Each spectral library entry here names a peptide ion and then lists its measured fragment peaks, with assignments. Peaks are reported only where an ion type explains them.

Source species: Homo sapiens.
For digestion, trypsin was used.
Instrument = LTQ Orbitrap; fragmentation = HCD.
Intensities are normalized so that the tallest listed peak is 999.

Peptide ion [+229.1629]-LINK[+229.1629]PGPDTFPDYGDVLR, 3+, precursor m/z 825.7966
120.081	254	imm. F
136.076	157	imm. Y
158.093	55	y1-NH3
175.119	371	y1
213.087	83	internal PD
230.171	999	intact tag
271.177	62	y2-NH3
288.203	33	y2
315.260	142	a1
336.120	46	internal DYG
343.255	251	b1
367.162	39	internal PGPD
387.272	284	y3
456.339	116	b2
464.324	200	b4^2
472.309	39	internal NK[+229.1629]
541.362	80	b6^2
548.200	71	internal PDYGD
559.318	60	y5
570.383	182	b3
585.393	32	internal INK[+229.1629]
647.402	251	b8^2
697.924	68	b9^2
722.384	458	y6
877.501	62	b12^2
927.643	56	b4
934.463	168	y8
1045.057	36	b15^2
1081.536	58	y9
1182.580	174	y10
1394.664	40	y12
1451.676	37	y13
1548.736	189	y14
Confidence in the match: very strong, 99%

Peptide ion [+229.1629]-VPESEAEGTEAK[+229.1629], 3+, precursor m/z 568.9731
141.066	93	internal GT-H2O
159.076	71	internal GT
173.092	102	internal EA-CO
183.076	84	internal EA-H2O
199.071	118	internal ES-H2O
201.087	172	internal EA
203.103	76	internal TE-CO
217.082	93	internal ES
227.103	61	internal PE
230.170	999	intact tag
231.098	54	internal TE
270.109	101	internal SEA-H2O
288.119	50	internal SEA
301.244	285	a1
329.239	885	b1
358.710	63	y5-H2O^2
376.276	831	y1
443.178	48	internal PESE
447.313	949	y2
527.339	74	a3
555.334	414	b3
558.345	134	y3-H2O
576.356	401	y3
624.355	312	b4-H2O
642.366	321	b4
677.403	115	y4
716.414	127	y5-H2O
734.425	229	y5
743.414	197	a5
753.397	86	b5-H2O
771.408	689	b5
814.449	60	a6
842.446	292	b6
845.457	71	y6-H2O
863.473	49	y6
971.490	75	b7
1028.508	53	b8
Confidence in the match: very strong, 99%

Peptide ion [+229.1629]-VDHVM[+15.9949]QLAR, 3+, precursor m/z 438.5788
110.071	999	imm. H
112.087	53	imm. R-NH3
158.092	98	y1-NH3
175.119	277	y1
229.130	72	y2-NH3
230.170	534	intact tag
246.156	86	y2
291.166	185	b3^2
301.243	85	a1
329.239	153	b1
340.701	26	b4^2
342.215	53	y3-NH3
359.240	88	y3
414.217	35	b5^2
444.266	879	b2
470.272	84	y4-NH3
487.299	118	y4
553.331	130	a3
563.316	53	b3-H2O
570.336	353	y5-CH4SO
581.325	294	b3
634.334	37	y5
669.405	93	y6-CH4SO
Confidence in the match: very strong, 99%

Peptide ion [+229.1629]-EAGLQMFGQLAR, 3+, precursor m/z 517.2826
112.087	45	imm. R-NH3
120.081	764	imm. F
158.092	87	y1-NH3
175.119	306	y1
186.087	162	internal GQ
229.129	62	y2-NH3
230.170	328	intact tag
246.157	60	y2
299.172	46	internal GLQ
331.218	71	a1
333.156	112	internal FGQ
342.214	75	y3-NH3
359.213	129	b1
359.240	61	y3
402.254	34	a2
430.251	165	b2
459.276	57	a3
487.271	999	b3
544.321	530	y5
572.362	244	a4
600.356	474	b4
691.388	362	y6
700.420	85	a5
728.414	375	b5
822.428	205	y7
859.457	35	b6
933.463	35	y8-NH3
Confidence in the match: very strong, 99%

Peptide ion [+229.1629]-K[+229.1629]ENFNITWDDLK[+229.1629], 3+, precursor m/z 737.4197
120.081	43	imm. F
159.092	160	imm. W
230.171	373	intact tag
260.139	60	internal TW-CO
262.119	22	internal NF
288.135	30	internal TW
294.218	29	b1^2
358.740	89	b2^2
376.276	271	y1
415.761	234	b3^2
489.296	201	b4^2
489.360	404	y2
537.804	52	b5-NH3^2
546.317	999	b5^2
587.428	47	b1
602.859	129	b6^2
604.388	245	y3
644.379	96	b7-H2O^2
653.382	90	b7^2
716.472	36	b2
719.414	272	y4
803.936	22	b9^2
830.515	54	b3
861.451	43	b10^2
905.494	200	y5
949.589	41	a4
977.587	42	b4
1006.542	181	y6
1091.626	185	b5
1119.626	24	y7
1176.719	27	a6
1204.713	30	b6
Confidence in the match: very strong, 99%